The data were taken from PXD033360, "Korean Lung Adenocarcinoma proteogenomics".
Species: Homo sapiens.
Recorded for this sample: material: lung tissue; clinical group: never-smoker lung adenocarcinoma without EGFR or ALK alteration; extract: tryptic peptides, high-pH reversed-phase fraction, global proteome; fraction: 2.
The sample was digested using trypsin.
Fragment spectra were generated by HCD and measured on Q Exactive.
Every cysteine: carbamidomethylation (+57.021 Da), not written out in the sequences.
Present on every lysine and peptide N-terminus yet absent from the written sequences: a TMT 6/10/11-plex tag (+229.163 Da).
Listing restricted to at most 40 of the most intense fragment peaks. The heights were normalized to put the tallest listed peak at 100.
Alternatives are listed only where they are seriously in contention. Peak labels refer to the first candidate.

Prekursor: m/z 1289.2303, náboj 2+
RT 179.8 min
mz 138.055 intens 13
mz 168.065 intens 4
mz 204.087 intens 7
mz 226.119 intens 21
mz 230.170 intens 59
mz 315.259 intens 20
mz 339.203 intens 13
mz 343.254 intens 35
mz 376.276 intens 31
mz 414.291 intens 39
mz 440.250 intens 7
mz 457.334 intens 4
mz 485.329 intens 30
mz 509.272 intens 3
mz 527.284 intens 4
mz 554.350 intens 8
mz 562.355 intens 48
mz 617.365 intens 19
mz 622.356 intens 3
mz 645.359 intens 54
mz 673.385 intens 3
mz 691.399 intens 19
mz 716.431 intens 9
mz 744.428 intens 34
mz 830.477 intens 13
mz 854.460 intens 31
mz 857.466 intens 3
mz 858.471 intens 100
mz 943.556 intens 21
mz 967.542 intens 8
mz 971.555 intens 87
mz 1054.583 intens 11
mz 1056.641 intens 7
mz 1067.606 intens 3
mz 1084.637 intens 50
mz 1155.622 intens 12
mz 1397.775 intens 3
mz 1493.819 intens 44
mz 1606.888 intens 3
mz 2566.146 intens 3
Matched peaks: 376.28 -> y1+ +K | 562.36 -> y2+ +W | 691.40 -> y3+ +E | 854.46 -> y4+ +Y | 967.54 -> y5+ +I | 1054.58 -> y6+ +S | 1155.62 -> y7+ +T | 1493.82 -> y10+ +PQI | 343.25 -> b1+ +L | 414.29 -> b2+ +A | 485.33 -> b3+ +A | 645.36 -> b4+ +C | 744.43 -> b5+ +V | 858.47 -> b6+ +N | 971.56 -> b7+ +L | 1084.64 -> b8+ +I | 673.39 -> y3-H2O+ | 1067.61 -> b8-NH3+ | 315.26 -> a1+ | 457.33 -> a3+ | 617.37 -> a4+ | 716.43 -> a5+ | 830.48 -> a6+ | 943.56 -> a7+ | 1056.64 -> a8+ | 226.12 -> int PQ | 339.20 -> int IPQ | 440.25 -> int PQIT | 527.28 -> int PQITS | 230.17 -> tag ion
Putative peptide: LAACVNLIPQITSIYEWK
Confidence in the match: firm
Formula: C114[13C]8H195N25[15N]2O31S | Cleavages seen: 15 of 17 | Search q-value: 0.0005 | From protein: Protein CutA (CUTA, O60888) | Observed mass: 2576.446 Da | Stretches of unproven order: P9-I11